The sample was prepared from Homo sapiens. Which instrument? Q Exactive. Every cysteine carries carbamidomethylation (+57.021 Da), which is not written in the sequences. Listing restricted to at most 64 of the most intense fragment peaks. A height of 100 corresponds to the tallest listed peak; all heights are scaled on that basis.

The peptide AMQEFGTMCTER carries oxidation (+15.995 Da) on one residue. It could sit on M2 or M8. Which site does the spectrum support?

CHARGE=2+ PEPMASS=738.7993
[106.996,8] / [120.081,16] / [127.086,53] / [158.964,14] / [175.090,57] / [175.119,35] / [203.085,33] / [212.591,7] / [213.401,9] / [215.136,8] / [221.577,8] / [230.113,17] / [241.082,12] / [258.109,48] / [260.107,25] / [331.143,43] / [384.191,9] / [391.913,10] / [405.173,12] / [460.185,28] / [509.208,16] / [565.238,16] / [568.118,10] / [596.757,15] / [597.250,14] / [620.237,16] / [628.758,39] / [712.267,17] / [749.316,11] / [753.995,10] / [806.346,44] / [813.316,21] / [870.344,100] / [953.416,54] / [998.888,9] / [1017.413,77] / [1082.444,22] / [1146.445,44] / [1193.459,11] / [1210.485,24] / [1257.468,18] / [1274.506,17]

M8 accounts for y(7) at 870.344, y(8) at 1017.413 and y(9) at 1146.445, which M2 cannot do. AMQEFGTM[Oxidation]CTER, with M8 as the site.

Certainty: secure, 99%
Fragment assignments:
175.119  y(1) +R
565.238  y(4) +CTE
712.267  y(5) +M[Oxidation]
813.316  y(6) +T
870.344  y(7) +G
1017.413  y(8) +F
509.208  y(8)++
1146.445  y(9) +E
1274.506  y(10) +Q
203.085  b(2) +AM
331.143  b(3) +Q
460.185  b(4) +E
749.316  y(6)-CH4SO
806.346  y(7)-CH4SO
953.416  y(8)-CH4SO
1082.444  y(9)-CH4SO
1257.468  y(10)-NH3
628.758  y(10)-H2O++
175.090  a(2)
230.113  int(QE-CO)
258.109  int(QE)
260.107  int(MQ)
405.173  int(QEF)
120.081  imm F